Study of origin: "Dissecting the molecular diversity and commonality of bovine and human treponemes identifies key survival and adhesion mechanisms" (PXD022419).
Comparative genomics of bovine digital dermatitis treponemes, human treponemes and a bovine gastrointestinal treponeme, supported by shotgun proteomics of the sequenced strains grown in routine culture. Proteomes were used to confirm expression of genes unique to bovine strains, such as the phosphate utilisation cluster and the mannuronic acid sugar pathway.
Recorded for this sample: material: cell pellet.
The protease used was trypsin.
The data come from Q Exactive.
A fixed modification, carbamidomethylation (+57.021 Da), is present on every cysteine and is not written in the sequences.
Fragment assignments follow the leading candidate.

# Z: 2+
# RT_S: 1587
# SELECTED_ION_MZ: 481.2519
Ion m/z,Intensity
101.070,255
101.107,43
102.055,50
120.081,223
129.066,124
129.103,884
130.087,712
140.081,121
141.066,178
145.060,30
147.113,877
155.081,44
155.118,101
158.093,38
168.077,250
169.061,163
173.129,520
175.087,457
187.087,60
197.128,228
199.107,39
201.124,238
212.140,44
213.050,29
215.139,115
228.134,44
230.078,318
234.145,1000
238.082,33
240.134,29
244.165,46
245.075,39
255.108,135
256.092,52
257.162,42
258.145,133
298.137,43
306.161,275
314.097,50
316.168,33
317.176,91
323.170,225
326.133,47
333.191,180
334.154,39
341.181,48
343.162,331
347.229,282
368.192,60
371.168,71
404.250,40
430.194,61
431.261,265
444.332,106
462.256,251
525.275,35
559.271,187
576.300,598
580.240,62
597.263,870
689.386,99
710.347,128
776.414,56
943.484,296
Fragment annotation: 147.113 -> y1 +K | 234.145 -> y2 +S | 347.229 -> y3 +L | 462.256 -> y4 +D | 576.300 -> y5 +N | 689.386 -> y6 +L | 776.414 -> y7 +S | 129.103 -> y1-H2O | 130.087 -> y1-NH3 | 559.271 -> y5-NH3 | 168.077 -> b2-H2O | 169.061 -> b2-NH3 | 255.108 -> b3-H2O | 256.092 -> b3-NH3 | 368.192 -> b4-H2O | 597.263 -> b6-H2O | 710.347 -> b7-H2O | 101.070 -> a1 | 158.093 -> a2 | 145.060 -> GS internal | 173.129 -> SL-CO internal | 201.124 -> SL internal | 228.134 -> LN internal | 230.078 -> ND internal | 240.134 -> GSL-H2O internal | 258.145 -> GSL internal | 343.162 -> LND internal | 430.194 -> SLND internal | 101.107 -> imm. K
Suggested sequence: QGSLNDLSK
Conf.: very high, 99%
Modifications: none; Monoisotopic mass: 960.4876 Da; Mass error: +1.7 ppm; Cleavages seen: 7 of 8; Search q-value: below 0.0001; Observed mass: 960.489 Da; Order not fixed by the main ion series: Q1-G2